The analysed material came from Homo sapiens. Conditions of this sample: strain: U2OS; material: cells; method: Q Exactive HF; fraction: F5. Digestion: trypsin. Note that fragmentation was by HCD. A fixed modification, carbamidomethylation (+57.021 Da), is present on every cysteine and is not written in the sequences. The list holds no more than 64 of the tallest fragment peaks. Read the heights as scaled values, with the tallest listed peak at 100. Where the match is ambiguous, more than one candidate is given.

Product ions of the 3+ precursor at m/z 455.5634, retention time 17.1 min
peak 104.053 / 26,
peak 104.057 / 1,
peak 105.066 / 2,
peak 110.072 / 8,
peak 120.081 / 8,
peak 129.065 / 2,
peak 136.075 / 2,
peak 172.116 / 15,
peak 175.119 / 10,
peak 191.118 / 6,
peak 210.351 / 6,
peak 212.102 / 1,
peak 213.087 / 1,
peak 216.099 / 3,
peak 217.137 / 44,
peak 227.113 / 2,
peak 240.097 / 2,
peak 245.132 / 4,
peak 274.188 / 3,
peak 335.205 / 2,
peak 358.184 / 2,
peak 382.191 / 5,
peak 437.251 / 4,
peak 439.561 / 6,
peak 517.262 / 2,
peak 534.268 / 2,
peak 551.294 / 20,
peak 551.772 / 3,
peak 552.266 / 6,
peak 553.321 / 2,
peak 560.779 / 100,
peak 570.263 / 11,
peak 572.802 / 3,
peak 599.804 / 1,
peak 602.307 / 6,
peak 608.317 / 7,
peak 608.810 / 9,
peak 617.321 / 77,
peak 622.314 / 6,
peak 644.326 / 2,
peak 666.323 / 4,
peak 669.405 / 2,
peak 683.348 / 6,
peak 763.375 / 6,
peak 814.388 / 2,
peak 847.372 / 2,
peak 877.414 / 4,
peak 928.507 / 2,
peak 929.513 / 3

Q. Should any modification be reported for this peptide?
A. No modifications to list.

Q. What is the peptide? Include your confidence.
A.
1) MLSRNPDNYVR - high

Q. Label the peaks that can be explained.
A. y9++ = 560.78; y10++ = 617.32; a2+ = 217.14; imm M = 104.05; y4+ = 551.29; y1+ = 175.12; y10-NH3++ = 608.81; y10-H2O++ = 608.32; y6+ = 763.38; b5+ = 602.31; y9-NH3++ = 552.27; y6++ = 382.19; b2+ = 245.13; y7+ = 877.41; y5+ = 666.32; y3+ = 437.25; y9-H2O++ = 551.77; y2+ = 274.19; imm Y = 136.08; b7+ = 814.39; y8++ = 517.26; int(SRN) = 358.18; y4-NH3+ = 534.27; int(PD) = 213.09; int(NP) = 212.10

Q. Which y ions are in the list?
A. y1, y2, y3, y4, y5, y6, y7, y8, y9 and y10.

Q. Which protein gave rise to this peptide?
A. DDB1- and CUL4-associated factor 13 (DCAF13, Q9NV06), residues 5 to 15.